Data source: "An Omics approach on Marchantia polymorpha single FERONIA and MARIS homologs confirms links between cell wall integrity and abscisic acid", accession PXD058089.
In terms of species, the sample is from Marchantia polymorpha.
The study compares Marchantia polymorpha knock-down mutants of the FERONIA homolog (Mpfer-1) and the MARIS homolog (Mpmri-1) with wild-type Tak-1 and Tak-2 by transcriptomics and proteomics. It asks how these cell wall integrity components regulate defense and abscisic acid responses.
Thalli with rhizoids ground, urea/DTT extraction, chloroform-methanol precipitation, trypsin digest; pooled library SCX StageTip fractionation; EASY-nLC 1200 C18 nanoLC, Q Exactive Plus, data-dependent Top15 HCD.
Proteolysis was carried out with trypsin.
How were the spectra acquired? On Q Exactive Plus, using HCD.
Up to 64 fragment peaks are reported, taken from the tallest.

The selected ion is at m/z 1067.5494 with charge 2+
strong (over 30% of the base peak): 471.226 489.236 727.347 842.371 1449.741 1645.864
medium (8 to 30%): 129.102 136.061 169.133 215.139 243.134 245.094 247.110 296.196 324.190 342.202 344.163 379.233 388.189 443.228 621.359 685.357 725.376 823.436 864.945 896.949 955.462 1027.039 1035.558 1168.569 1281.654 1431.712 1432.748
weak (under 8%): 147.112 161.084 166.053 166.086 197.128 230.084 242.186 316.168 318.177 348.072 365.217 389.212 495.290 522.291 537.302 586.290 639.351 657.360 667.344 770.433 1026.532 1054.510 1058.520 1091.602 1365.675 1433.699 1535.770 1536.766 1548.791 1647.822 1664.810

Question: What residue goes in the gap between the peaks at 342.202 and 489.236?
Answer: The distance between the peaks is 147.034, which fits the residue mass of methionine (M) with oxidation, 147.035.

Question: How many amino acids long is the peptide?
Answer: Its length is 21 residues.

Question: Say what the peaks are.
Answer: 147.112: y1 +K, 318.177: y3 +GN, 389.212: y4 +A, 727.347: y8, 842.371: y9 +N(deam), 955.462: y10 +I, 1168.569: y12 +NV, 1281.654: y13 +L, 1449.741: y15 +PA, 725.376: y15^2+, 1645.864: y17 +PV, 823.436: y17^2+, 896.949: y18^2+ +M(ox), 243.134: b2 +EL, 342.202: b3 +V, 489.236: b4 +M(ox), 586.290: b5 +P, 685.357: b6 +V, 129.102: y1-H2O, 324.190: b3-H2O, 471.226: b4-H2O, 522.291: b5-CH4SO, 621.359: b6-CH4SO, 667.344: b6-H2O, 215.139: a2, 657.360: a6, 1035.558: parent-CH4SO^2+, 169.133: internal-PV-CO, 197.128: internal-PV, 245.094: internal-M(ox)P, 247.110: internal-VM(ox), 344.163: internal-VM(ox)P, 365.217: internal-PVPA, 495.290: internal-PALNV

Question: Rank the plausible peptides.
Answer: ELVM(ox)PVPALNVIN(deam)GGSHAGNK, confident

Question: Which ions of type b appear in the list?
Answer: b2, b3, b4, b5 and b6.

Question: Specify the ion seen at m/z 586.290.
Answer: That's b5 at m/z 586.290, in other words the first 5 residues (ELVMP), charge 1+.

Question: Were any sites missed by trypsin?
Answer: No, none.